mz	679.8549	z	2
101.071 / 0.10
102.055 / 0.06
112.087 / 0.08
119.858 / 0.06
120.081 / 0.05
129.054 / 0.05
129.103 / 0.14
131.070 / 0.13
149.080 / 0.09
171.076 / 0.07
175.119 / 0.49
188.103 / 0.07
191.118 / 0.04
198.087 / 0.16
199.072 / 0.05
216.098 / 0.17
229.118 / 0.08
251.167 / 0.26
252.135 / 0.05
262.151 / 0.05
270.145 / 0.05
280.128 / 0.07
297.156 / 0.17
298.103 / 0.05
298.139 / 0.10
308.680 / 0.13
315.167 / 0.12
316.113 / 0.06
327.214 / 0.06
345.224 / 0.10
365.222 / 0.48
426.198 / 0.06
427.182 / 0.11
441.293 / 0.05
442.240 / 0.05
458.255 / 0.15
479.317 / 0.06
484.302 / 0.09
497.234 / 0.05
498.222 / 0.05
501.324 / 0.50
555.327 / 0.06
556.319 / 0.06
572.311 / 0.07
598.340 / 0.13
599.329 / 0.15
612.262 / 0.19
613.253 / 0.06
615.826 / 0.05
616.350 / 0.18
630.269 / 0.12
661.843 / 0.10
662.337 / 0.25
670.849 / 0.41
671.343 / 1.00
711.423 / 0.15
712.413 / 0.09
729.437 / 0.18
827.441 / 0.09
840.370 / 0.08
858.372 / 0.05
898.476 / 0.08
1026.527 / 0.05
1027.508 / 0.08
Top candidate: QSVEADIN[Deamidated]GLRR (confidence 99%)
Modified residues: deamidation on N8
Share of listed intensity explained: 74%
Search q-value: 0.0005
Measured neutral mass: 1357.695 Da
Order not fixed by the main ion series: A5-D6, G9-R11
Interpreted peaks:
101.071: a1
102.055: immonium E
112.087: immonium R-NH3
175.119: y1
188.103: a2
198.087: b2-H2O
199.072: b2-NH3
216.098: b2
229.118: internal VE
297.156: b3-H2O
298.103: internal EAD-H2O
298.139: b3-NH3
315.167: b3
316.113: internal EAD
327.214: internal GLR
365.222: y6^2
426.198: b4-H2O
427.182: b4-NH3
442.240: internal N[Deamidated]GLR
458.255: y8^2
484.302: y4-NH3
497.234: b5-H2O
498.222: b5-NH3
501.324: y4
572.311: y10^2
599.329: y5-NH3
612.262: b6-H2O
613.253: b6-NH3
615.826: y11^2
616.350: y5
630.269: b6
670.849: precursor-H2O^2
671.343: precursor-NH3^2
712.413: y6-NH3
729.437: y6
827.441: y7-NH3
840.370: b8-H2O
898.476: y8-NH3
1026.527: y9-H2O
1027.508: y9-NH3

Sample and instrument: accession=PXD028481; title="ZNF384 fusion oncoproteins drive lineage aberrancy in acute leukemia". The specimen is from Homo sapiens. Conditions of this sample: extract: RIME chromatin immunoprecipitation. The proteins had been digested by trypsin. Instrument used: Q Exactive. Fragmentation used: HCD.